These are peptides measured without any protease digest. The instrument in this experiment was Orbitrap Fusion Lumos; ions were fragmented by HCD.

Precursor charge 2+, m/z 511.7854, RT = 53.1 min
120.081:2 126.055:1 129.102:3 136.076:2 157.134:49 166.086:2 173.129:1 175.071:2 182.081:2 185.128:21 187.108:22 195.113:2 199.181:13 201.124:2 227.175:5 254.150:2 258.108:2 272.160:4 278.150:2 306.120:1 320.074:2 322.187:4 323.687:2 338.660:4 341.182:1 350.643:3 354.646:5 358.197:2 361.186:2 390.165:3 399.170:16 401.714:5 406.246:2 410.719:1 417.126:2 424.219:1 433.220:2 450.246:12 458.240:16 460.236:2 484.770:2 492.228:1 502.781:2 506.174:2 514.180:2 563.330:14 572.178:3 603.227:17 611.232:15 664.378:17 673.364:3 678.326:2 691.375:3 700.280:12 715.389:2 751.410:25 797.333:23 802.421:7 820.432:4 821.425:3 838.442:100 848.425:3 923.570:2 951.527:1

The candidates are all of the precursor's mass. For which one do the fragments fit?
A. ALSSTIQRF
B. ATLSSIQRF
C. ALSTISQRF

A fits best.

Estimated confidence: secure, 99%
Assignments: 120.081 -> imm. F; 157.134 -> a2; 166.086 -> y1; 173.129 -> internal LS-CO; 175.071 -> internal SS; 185.128 -> b2; 201.124 -> internal LS; 254.150 -> b3-H2O; 272.160 -> b3; 322.187 -> y2; 323.687 -> y5-H2O++; 341.182 -> b4-H2O; 410.719 -> y7-H2O++; 433.220 -> y3-NH3; 450.246 -> y3; 460.236 -> b5; 502.781 -> precursor-H2O++; 563.330 -> y4; 664.378 -> y5; 751.410 -> y6; 820.432 -> y7-H2O; 838.442 -> y7; 951.527 -> y8